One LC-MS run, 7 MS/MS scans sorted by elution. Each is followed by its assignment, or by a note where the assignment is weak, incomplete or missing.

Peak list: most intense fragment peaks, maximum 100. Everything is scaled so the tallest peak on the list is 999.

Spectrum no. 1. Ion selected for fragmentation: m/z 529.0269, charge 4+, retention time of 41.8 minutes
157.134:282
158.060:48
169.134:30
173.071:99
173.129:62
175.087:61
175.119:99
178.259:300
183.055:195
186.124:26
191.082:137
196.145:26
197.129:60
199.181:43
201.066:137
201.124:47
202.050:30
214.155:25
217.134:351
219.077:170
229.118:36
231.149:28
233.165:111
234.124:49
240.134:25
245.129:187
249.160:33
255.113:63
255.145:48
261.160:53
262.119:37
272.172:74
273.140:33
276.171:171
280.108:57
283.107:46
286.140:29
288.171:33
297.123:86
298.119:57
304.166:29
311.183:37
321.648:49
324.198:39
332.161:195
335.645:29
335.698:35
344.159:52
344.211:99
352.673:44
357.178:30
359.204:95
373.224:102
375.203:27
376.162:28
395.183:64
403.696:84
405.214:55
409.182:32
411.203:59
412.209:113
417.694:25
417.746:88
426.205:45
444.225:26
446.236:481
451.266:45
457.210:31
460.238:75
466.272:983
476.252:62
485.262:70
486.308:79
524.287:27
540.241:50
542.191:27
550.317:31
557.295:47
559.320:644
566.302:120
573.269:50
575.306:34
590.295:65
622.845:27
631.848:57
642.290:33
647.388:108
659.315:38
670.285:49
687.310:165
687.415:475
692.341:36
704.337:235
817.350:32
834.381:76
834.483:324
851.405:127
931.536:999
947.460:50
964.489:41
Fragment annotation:
175.12 → y1
272.17 → y2
359.20 → y3
446.24 → y4
559.32 → y5
687.42 → y6
344.21 → y6^2+
834.48 → y7
417.75 → y7^2+
931.54 → y8
466.27 → y8^2+
311.18 → y8^3+
575.31 → y9^2+
631.85 → y10^2+
460.24 → y15^4+
276.17 → b2
405.21 → b3
476.25 → b4
590.30 → b5
704.34 → b6
352.67 → b6^2+
851.41 → b7
426.21 → b7^2+
964.49 → b8
255.15 → y2-NH3
335.70 → y6-NH3^2+
566.30 → y9-H2O^2+
622.85 → y10-H2O^2+
573.27 → b5-NH3
687.31 → b6-NH3
344.16 → b6-NH3^2+
834.38 → b7-NH3
417.69 → b7-NH3^2+
947.46 → b8-NH3
173.13 → int LS-CO
201.12 → int LS
217.13 → int PF-CO
233.17 → int FL-CO
234.12 → int NF-CO
245.13 → int PF
261.16 → int FL
262.12 → int NF
304.17 → int LW[Dioxidation]-CO
332.16 → int LW[Dioxidation]
373.22 → int PFK
375.20 → int NFL
376.16 → int NNF
486.31 → int PFKL
Top candidate: FKEANNFLW[Dioxidation]PFKLSSPR, probability 90%
Calculated mass: 2112.0793 Da; Precursor neutral mass: 2112.078 Da

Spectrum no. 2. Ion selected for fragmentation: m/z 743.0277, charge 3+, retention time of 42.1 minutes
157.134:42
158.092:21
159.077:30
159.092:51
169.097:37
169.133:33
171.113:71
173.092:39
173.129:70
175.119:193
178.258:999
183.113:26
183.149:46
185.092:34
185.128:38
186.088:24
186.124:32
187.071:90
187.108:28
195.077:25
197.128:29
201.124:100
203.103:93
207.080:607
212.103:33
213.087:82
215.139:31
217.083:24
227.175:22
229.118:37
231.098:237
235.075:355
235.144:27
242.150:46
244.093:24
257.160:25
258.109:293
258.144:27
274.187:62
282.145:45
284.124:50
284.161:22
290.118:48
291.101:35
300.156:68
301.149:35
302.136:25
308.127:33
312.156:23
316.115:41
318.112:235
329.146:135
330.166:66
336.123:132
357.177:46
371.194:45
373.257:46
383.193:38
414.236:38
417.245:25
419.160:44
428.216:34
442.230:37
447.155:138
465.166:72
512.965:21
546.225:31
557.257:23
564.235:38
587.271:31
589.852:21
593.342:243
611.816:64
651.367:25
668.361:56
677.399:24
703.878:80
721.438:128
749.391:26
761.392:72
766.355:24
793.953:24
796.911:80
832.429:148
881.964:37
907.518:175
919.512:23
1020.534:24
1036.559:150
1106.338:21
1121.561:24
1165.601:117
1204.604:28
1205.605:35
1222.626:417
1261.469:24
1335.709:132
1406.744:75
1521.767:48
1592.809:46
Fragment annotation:
175.12 → y1
274.19 → y2
373.26 → y3
593.34 → y5
721.44 → y6
907.52 → y7
1036.56 → y8
1165.60 → y9
1222.63 → y10
611.82 → y10^2+
1335.71 → y11
668.36 → y11^2+
1406.74 → y12
703.88 → y12^2+
1521.77 → y13
761.39 → y13^2+
1592.81 → y14
796.91 → y14^2+
832.43 → y15^2+
881.96 → y16^2+
235.08 → b2
336.12 → b3
465.17 → b4
564.24 → b5
158.09 → y1-NH3
257.16 → y2-NH3
1204.60 → y10-H2O
1205.61 → y10-NH3
318.11 → b3-H2O
447.16 → b4-H2O
546.23 → b5-H2O
207.08 → a2
308.13 → a3
157.13 → int AL-CO
159.08 → int AD-CO
171.11 → int VA
173.09 → int AT
185.13 → int AL
186.12 → int KG
187.07 → int AD
201.12 → int EV-CO
203.10 → int TE-CO
213.09 → int TE-H2O
229.12 → int EV
231.10 → int TE
242.15 → int VAA
258.11 → int AAD
282.15 → int EVA-H2O
284.12 → int ATE-H2O
300.16 → int EVA
302.14 → int ATE
312.16 → int TEV-H2O
316.12 → int GEE
329.15 → int AADA
330.17 → int TEV
357.18 → int VAAD
371.19 → int EVAA
159.09 → imm. W
Top candidate: M[Dioxidation]ATEVAADALGEEWKGYVVR, probability 85%
Calculated mass: 2226.0627 Da; Precursor neutral mass: 2226.061 Da

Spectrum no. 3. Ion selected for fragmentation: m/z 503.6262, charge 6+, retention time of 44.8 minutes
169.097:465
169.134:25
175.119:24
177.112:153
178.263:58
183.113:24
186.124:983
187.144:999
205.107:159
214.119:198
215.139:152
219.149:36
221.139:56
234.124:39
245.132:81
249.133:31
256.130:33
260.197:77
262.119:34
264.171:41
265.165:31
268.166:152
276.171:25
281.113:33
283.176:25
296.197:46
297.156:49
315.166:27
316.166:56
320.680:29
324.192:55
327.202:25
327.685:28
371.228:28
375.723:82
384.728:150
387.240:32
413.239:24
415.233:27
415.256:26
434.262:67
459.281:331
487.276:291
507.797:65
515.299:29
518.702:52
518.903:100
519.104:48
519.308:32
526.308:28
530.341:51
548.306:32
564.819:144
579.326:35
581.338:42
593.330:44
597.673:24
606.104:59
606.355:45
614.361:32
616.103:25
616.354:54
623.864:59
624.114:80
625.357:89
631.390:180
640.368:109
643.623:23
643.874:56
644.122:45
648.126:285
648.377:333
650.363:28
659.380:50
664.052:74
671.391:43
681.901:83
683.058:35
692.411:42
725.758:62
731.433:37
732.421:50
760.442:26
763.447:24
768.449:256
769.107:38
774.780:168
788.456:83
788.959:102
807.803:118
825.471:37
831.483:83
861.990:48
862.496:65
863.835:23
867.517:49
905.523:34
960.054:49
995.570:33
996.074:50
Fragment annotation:
530.34 → y4
631.39 → y5
768.45 → y6
384.73 → y6^2+
867.52 → y7
434.26 → y7^2+
507.80 → y8^2+
564.82 → y9^2+
960.05 → y16^2+
640.37 → y16^3+
995.57 → y17^2+
664.05 → y17^3+
725.76 → y18^3+
774.78 → y19^3+
807.80 → y20^3+
831.48 → y21^3+
863.84 → y22^3+
214.12 → b2
315.17 → b3
375.72 → y6-H2O^2+
297.16 → b3-H2O
186.12 → a2
268.17 → int PAV
327.20 → int IVN
415.23 → int PAVF
579.33 → int PIRPD
671.39 → int PAVFK[Carbamidomethyl]A
692.41 → int PIRPDI
996.07 → y17^2+ 13C
Top candidate: NVTLPAVFK[Carbamidomethyl]APIRPDIVNFVHTNLRK, probability 80%
Precursor neutral mass: 3015.714 Da

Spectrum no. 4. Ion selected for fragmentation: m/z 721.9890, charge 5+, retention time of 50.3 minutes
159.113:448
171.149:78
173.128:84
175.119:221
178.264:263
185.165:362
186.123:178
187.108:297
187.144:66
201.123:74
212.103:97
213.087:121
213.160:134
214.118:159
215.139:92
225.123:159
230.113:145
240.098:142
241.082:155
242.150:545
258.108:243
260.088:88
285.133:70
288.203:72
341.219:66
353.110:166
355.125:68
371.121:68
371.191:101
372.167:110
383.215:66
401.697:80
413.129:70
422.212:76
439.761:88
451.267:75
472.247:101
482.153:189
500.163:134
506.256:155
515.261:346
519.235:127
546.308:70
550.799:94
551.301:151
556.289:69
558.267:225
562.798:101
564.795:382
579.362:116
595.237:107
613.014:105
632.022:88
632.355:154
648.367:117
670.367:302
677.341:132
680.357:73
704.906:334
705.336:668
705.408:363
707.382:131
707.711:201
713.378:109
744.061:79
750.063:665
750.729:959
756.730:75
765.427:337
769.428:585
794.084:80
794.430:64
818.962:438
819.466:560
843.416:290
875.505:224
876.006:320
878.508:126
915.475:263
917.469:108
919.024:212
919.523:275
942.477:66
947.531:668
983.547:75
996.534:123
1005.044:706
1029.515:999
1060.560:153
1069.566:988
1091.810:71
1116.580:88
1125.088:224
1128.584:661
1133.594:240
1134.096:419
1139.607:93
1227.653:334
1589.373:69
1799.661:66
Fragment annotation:
175.12 → y1
288.20 → y2
451.27 → y3
579.36 → y4
765.43 → y6
383.22 → y6^2+
878.51 → y7
439.76 → y7^2+
648.37 → y10^2+
704.91 → y11^2+
769.43 → y12^2+
818.96 → y13^2+
546.31 → y13^3+
875.51 → y14^2+
919.02 → y15^2+
613.01 → y15^3+
947.53 → y16^2+
632.02 → y16^3+
1005.04 → y17^2+
670.37 → y17^3+
1069.57 → y18^2+
713.38 → y18^3+
1133.59 → y19^2+
187.11 → b2
558.27 → b5
705.34 → b6
401.70 → b7^2+
915.48 → b8
1029.52 → b9
515.26 → b9^2+
1128.58 → b10
564.80 → b10^2+
1227.65 → b11
996.53 → y17-NH3^2+
1060.56 → y18-H2O^2+
1125.09 → y19-NH3^2+
506.26 → b9-H2O^2+
159.11 → a2
677.34 → a6
173.13 → int SL-CO
185.17 → int VI-CO
186.12 → int NV-CO
201.12 → int SL
213.16 → int VI
214.12 → int NV
230.11 → int QE-CO
240.10 → int QE-H2O
242.15 → int IQ
258.11 → int QE
260.09 → int N[Deamidated]GS
285.13 → int HF
341.22 → int VIQ
371.19 → int IQE
372.17 → int YAH
519.24 → int YAHF
632.36 → y16^3+ 13C
705.41 → y11^2+ 13C
819.47 → y13^2+ 13C
876.01 → y14^2+ 13C
919.52 → y15^2+ 13C
1134.10 → y19^2+ 13C
Top candidate: SVYAHFPINVVIQEN[Deamidated]GSLVEIRNFLGEKYIR, probability 90%
Calculated mass: 3604.9042 Da; Precursor neutral mass: 3604.909 Da

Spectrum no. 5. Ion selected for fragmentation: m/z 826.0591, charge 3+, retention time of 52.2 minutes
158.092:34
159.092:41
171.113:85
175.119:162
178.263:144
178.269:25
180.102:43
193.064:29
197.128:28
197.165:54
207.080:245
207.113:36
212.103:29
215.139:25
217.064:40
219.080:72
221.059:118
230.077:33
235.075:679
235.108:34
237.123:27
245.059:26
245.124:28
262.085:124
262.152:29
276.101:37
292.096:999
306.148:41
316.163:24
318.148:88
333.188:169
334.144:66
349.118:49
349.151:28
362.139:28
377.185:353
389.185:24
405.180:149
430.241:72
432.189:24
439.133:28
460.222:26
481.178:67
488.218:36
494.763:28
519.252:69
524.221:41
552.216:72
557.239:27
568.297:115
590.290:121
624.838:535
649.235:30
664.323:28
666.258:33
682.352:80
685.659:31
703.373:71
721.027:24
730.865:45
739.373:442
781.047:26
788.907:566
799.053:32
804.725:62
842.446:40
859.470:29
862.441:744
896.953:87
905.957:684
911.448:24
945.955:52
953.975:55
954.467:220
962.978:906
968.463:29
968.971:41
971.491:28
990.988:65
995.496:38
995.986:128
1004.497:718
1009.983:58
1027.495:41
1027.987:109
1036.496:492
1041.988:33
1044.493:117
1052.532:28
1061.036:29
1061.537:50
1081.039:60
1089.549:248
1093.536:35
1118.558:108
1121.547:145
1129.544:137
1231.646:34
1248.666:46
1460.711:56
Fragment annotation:
175.12 → y1
262.15 → y2
333.19 → y3
519.25 → y5
590.29 → y6
703.37 → y7
859.47 → y8
430.24 → y8^2+
494.76 → y9^2+
568.30 → y10^2+
1248.67 → y11
624.84 → y11^2+
682.35 → y12^2+
739.37 → y13^2+
788.91 → y14^2+
862.44 → y15^2+
905.96 → y16^2+
962.98 → y17^2+
1036.50 → y18^2+
1121.55 → y20^2+
235.08 → b2
292.10 → b3
405.18 → b4
552.22 → b5
666.26 → b6
158.09 → y1-NH3
245.12 → y2-NH3
316.16 → y3-NH3
842.45 → y8-NH3
971.49 → y9-NH3
1118.56 → y10-NH3
1231.65 → y11-NH3
1460.71 → y13-NH3
730.87 → y13-NH3^2+
896.95 → y16-H2O^2+
953.98 → y17-H2O^2+
954.47 → y17-NH3^2+
1004.50 → y18-CH4SO^2+
1027.50 → y18-H2O^2+
1027.99 → y18-NH3^2+
1089.55 → y20-CH4SO^2+
217.06 → b2-H2O
488.22 → b5-CH4SO
649.24 → b6-NH3
207.08 → a2
377.19 → a4
524.22 → a5
804.73 → prec-CH4SO^3+
171.11 → int GI
193.06 → int M[Dioxidation]G-CO
207.11 → int SF-CO
221.06 → int M[Dioxidation]G
230.08 → int ND
235.11 → int SF
262.09 → int M[Oxidation]N
318.15 → int GIM[Oxidation]
334.14 → int M[Dioxidation]GI
349.12 → int M[Oxidation]NS
349.15 → int NSF
432.19 → int GIM[Oxidation]N
481.18 → int M[Dioxidation]GIM[Oxidation]
Top candidate: AM[Dioxidation]GIM[Oxidation]NSFVNDIFERIAGEASR, probability 90%
Calculated mass: 2475.1522 Da; Precursor neutral mass: 2475.155 Da

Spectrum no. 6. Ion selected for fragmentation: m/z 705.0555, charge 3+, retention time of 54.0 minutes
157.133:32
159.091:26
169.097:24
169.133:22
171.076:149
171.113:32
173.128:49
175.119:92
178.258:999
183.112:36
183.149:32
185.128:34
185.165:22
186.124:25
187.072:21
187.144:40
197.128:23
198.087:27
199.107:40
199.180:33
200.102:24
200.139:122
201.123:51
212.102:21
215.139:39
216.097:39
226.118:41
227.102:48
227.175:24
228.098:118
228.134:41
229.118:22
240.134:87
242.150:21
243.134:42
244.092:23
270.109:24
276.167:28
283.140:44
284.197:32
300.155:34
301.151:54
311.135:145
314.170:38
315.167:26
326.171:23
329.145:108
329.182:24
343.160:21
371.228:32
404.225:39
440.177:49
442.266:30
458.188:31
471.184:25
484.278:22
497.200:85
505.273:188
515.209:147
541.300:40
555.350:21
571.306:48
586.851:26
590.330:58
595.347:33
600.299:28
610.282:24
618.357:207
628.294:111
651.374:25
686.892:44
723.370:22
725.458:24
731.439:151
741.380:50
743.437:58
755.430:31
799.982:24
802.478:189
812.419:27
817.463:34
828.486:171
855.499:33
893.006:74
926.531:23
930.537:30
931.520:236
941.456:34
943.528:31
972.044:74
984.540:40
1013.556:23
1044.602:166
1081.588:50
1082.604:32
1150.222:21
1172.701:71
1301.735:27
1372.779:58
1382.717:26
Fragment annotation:
175.12 → y1
276.17 → y2
404.23 → y3
505.27 → y4
618.36 → y5
731.44 → y6
802.48 → y7
931.52 → y8
1044.60 → y9
1172.70 → y10
586.85 → y10^2+
1301.74 → y11
651.37 → y11^2+
1372.78 → y12
686.89 → y12^2+
743.44 → y13^2+
799.98 → y14^2+
828.49 → y15^2+
893.01 → y16^2+
943.53 → y17^2+
972.04 → y18^2+
171.08 → b2
228.10 → b3
329.15 → b4
458.19 → b5
515.21 → b6
628.29 → b7
741.38 → b8
812.42 → b9
941.46 → b10
1382.72 → b14
311.14 → b4-H2O
440.18 → b5-H2O
497.20 → b6-H2O
610.28 → b7-H2O
723.37 → b8-H2O
200.10 → a3
301.15 → a4
600.30 → a7
157.13 → int LA-CO
171.11 → int GL
185.13 → int LA
187.07 → int EG
187.14 → int IT-CO
197.13 → int IT-H2O
198.09 → int GGT-H2O
199.18 → int LL-CO
215.14 → int IT
216.10 → int GGT
227.18 → int LL
243.13 → int LE
284.20 → int GLL
300.16 → int EGL
314.17 → int LAE
329.18 → int AEK
371.23 → int EKL
442.27 → int LAEK
Top candidate: [Delta:H(2)C(2)]-SGGTEGLLAEKLEALITQTR, probability 80%
Precursor neutral mass: 2112.145 Da

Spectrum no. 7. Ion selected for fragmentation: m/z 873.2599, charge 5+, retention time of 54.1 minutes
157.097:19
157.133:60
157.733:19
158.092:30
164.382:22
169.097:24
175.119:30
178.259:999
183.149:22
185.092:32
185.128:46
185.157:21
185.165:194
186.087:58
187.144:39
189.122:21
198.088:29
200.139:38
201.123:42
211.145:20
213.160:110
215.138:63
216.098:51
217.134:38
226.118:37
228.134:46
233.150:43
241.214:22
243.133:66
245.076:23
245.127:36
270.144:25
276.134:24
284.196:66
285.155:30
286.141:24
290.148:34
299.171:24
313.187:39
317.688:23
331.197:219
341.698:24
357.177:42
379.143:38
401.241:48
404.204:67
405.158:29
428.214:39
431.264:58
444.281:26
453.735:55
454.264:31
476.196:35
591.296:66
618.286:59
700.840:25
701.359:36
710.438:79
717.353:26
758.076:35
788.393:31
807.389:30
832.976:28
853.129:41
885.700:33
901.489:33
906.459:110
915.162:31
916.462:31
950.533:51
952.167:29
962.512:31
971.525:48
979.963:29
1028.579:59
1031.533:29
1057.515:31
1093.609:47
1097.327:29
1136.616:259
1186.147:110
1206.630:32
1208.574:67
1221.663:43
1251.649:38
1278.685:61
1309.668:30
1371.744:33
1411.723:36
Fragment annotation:
331.20 → y3
444.28 → y4
341.70 → y6^2+
228.13 → y6^3+
710.44 → y12^2+
950.53 → y16^2+
1028.58 → y18^2+
1136.62 → y20^2+
758.08 → y20^3+
1186.15 → y21^2+
1221.66 → y22^2+
1278.69 → y23^2+
213.16 → b2
284.20 → b3
431.26 → b4
591.30 → b5
906.46 → b8
1208.57 → b11
313.19 → y3-H2O
157.10 → y3-H2O^2+
185.17 → a2
285.16 → int NAV
286.14 → int EGV
299.17 → int QVA
357.18 → int LEN
379.14 → int AFC[Carbamidomethyl]
405.16 → int FC[Carbamidomethyl]P
428.21 → int ALEN
476.20 → int AFC[Carbamidomethyl]P
618.29 → int PFASSQ
Top candidate: LVAFC[Carbamidomethyl]PFASSQVALENANAVSEGVVHEDLRLLLETHLPSK at M+1, probability 90%
Calculated mass: 4360.2526 Da; Precursor neutral mass: 4361.263 Da (M+1 peak)

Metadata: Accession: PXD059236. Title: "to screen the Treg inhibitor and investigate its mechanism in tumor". The material is from Homo sapiens. 293T-RUNX1-Clu-Myc cells pretreated with MG132 (5 µM, 1 h), then Lac for 6 h; anti-RUNX1 or IgG immunoprecipitation, SDS-PAGE with silver staining, gel strips cut into 2 mm slices, in-gel digestion; Orbitrap Fusion Lumos LC-MS/MS. Experimental condition: strain: HEK293T expressing RUNX1-Clu-Myc; genotype: overexpression of RUNX1-Clu-Myc; treatment: MG132 then Lanatoside C; dose: MG132 5 µM; time: MG132 1 h, then Lanatoside C 6 h. Peptides were produced with trypsin as the protease. Note that the data were acquired on Orbitrap Fusion Lumos with HCD fragmentation.